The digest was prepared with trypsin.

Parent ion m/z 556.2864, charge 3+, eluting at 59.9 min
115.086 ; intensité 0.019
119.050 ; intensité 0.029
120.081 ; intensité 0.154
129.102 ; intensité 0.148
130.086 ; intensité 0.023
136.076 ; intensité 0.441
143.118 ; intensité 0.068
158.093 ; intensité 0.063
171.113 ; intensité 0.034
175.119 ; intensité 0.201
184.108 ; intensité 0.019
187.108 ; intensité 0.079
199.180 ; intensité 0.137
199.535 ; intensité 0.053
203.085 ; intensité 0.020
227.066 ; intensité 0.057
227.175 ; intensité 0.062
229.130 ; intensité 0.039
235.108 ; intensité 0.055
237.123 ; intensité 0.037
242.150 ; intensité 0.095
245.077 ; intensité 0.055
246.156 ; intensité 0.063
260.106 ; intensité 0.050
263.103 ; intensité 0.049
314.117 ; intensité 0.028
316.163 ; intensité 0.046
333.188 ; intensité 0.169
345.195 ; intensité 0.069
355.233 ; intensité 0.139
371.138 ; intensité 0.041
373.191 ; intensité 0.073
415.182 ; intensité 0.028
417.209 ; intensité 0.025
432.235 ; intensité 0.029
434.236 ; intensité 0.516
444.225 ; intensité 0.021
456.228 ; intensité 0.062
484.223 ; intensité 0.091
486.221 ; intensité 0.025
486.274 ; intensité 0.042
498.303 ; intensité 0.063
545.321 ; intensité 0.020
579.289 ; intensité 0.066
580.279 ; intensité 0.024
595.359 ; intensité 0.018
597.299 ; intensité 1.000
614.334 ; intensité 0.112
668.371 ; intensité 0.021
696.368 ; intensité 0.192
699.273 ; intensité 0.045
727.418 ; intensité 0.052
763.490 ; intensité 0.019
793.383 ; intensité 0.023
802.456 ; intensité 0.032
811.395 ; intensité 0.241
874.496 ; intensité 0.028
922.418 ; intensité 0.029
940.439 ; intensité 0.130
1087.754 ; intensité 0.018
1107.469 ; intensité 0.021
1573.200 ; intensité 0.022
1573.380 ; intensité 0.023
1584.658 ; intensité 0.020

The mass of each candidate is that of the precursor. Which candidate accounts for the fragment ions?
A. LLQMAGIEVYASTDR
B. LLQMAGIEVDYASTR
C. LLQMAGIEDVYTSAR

C, that is, LLQMAGIEDVYTSAR.

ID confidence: very strong
Peak assignments:
136.076: Imm-Y
143.118: int(GI-CO)
158.093: y1-NH3+
171.113: int(GI)
175.119: y1+
199.180: a2+
203.085: int(MA)
227.066: int(ED-H2O)
227.175: b2+
229.130: y2-NH3+
242.150: int(LQ)
245.077: int(ED)
246.156: y2+
260.106: int(QM)
316.163: y3-NH3+
333.188: y3+
355.233: b3+
373.191: int(LQM)
415.182: int(GIED)
417.209: y4-NH3+
434.236: y4+
444.225: int(LQMA)
486.274: b4+
579.289: y5-H2O+
580.279: y5-NH3+
597.299: y5+
614.334: b6+
696.368: y6+
727.418: b7+
793.383: y7-H2O+
811.395: y7+
940.439: y8+
Apparently also in the isolation window: LRDLPPVAGSIIWAR [z=3] - y3+ 432.235, b4+ 498.303, y4+ 545.321, b5+ 595.359, y7+ 802.456